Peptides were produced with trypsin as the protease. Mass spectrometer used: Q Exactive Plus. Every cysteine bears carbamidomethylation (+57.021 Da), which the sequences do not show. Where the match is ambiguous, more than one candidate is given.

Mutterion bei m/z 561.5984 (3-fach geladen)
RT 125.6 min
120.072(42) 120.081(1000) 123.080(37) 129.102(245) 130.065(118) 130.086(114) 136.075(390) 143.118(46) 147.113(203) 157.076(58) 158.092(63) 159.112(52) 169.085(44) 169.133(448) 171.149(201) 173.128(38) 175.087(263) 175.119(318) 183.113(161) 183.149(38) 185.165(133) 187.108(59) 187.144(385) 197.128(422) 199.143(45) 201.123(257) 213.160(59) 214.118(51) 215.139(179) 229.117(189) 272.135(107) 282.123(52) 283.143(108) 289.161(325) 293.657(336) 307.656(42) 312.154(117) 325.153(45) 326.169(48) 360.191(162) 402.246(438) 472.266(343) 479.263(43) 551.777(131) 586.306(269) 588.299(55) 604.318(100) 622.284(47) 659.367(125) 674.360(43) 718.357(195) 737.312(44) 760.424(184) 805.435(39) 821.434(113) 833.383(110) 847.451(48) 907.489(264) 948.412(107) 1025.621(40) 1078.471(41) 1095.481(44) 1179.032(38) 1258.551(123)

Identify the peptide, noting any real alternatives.
IDPVYFDDNW(ox)LNR (90%)

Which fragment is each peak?
y1 = 175.119, y2 = 289.161, y3 = 402.246, y4 = 604.318, y5 = 718.357, y6 = 833.383, y7 = 948.412, y8 = 1095.481, y9 = 1258.551, b2 = 229.117, b3 = 326.169, b5 = 588.299, y1-17 = 158.092, y2-17 = 272.135, y4-18 = 586.306, a2 = 201.123, DPV internal = 312.154, PVY internal = 360.191, PVYFD internal = 622.284, PVYFDD internal = 737.312, F immonium = 120.081, Y immonium = 136.075

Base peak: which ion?
m/z 120.081 is F immonium: the immonium ion of phenylalanine.

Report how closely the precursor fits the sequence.
That is an error of -0.2 ppm, since the calculated m/z is 561.5985.

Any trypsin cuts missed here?
No site was missed.